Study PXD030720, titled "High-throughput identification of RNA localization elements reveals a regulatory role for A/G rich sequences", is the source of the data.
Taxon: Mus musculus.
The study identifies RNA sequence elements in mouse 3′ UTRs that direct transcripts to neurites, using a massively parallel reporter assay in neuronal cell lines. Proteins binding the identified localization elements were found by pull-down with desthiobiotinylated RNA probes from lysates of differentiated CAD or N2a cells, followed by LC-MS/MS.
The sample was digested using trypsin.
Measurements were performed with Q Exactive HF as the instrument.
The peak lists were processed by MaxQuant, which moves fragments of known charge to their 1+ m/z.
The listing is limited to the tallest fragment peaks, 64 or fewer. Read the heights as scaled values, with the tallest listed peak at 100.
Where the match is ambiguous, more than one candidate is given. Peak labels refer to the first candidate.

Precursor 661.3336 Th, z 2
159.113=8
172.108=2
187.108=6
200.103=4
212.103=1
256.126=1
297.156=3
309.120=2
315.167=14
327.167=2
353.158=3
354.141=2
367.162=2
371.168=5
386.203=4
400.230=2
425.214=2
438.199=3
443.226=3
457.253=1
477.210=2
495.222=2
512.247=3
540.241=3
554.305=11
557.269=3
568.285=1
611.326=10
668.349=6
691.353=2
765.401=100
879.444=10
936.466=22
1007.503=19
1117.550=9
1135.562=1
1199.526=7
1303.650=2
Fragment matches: y4 (400.230), y5 (457.253), y6 (554.305), y7 (611.326), y8 (668.349), y9 (765.401), y10 (879.444), y11 (936.466), y12 (1007.503), y13 (1135.562), y13++ (568.285), b2 (187.108), b3 (315.167), b4 (386.203), b5 (443.226), b6 (557.269), y1-NH3 (172.108), b3-H2O (297.156), b5-H2O (425.214), b6-NH3 (540.241), a2 (159.113), int(QA) (200.103), int(NP) (212.103), int(QAGN) (371.168)
Plausible peptides:
  SVQAGNPGGPGPGGR(me) (confidence 85%)
Molecular formula: C54H88N20O19; Monoisotopic mass: 1320.6535 Da; Precursor error: -0.6 ppm; Explained intensity: 85%; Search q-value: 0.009; Source protein: Far upstream element-binding protein 1 (Fubp1, Q91WJ8); Species: Mus musculus; Order not shown by the fragments: S1-V2, P12-R15